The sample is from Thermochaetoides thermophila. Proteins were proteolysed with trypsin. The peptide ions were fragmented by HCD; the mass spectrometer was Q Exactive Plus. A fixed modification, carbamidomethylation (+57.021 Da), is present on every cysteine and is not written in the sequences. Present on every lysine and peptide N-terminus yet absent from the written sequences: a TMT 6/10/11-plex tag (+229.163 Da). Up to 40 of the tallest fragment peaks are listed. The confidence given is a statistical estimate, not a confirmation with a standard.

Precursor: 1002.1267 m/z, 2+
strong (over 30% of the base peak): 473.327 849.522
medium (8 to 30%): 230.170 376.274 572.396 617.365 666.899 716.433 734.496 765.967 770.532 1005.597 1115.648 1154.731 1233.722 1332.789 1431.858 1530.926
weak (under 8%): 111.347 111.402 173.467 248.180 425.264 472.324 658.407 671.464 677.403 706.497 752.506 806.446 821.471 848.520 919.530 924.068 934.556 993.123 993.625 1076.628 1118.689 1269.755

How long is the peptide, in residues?
It has 12 residues.

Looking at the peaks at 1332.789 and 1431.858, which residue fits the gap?
A residue mass of 99.068, that of valine (V), matches the observed gap of 99.069.

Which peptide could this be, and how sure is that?
FKN[Deamidated]GVLDVVVPK, probability 99%

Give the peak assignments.
230.170 intact tag
376.274 y1
473.327 y2
572.396 y3
617.365 b7 2+
666.899 b8 2+
671.464 y4
706.497 a2
716.433 b9 2+
734.496 b2
765.967 b10 2+
770.532 y5
849.522 b3
993.123 precursor-H2O 2+
993.625 precursor-H2O 2+ 13C
1118.689 b6
1154.731 y9
1233.722 b7
1269.755 y10
1332.789 b8
1431.858 b9
1530.926 b10

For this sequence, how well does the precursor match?
Theoretical m/z = 1002.1290, thus error = -2.3 ppm.

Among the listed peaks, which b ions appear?
b2, b3, b6, b7, b8, b9 and b10.

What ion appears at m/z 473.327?
Peak at m/z 473.327, assigned y2: the last 2 residues (PK), charge 1+.